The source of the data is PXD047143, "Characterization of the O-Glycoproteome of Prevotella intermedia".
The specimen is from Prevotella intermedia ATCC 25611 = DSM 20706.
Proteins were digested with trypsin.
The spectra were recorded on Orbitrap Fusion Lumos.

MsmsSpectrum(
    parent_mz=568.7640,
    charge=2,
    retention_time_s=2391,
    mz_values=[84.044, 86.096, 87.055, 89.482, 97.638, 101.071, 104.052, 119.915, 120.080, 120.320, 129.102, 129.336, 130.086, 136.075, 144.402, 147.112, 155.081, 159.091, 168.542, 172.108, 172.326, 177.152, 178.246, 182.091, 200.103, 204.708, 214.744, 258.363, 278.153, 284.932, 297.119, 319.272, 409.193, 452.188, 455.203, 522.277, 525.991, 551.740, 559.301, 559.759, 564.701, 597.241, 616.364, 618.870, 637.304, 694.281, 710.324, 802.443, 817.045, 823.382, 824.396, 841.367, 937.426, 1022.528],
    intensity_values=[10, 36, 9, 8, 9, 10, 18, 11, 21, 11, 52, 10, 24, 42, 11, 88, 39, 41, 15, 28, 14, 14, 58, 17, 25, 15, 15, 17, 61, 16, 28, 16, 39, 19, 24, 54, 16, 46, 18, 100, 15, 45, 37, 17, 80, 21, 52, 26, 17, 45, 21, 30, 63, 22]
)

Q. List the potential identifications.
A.
1. QANWDLMMK (very high)

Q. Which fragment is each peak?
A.
ion	m/z
immonium Q-NH3	84.044
immonium L/I	86.096
immonium N	87.055
a1	101.071
immonium M	104.052
y1-H2O	129.102
y1-NH3	130.086
y1	147.112
immonium W	159.091
a2	172.108
b2-H2O	182.091
b2	200.103
y2	278.153
b3-NH3	297.119
y3	409.193
y4	522.277
precursor-H2O++	559.759
b5-H2O	597.241
y5	637.304
b6-H2O	710.324
y6	823.382
b7-H2O	841.367
y7	937.426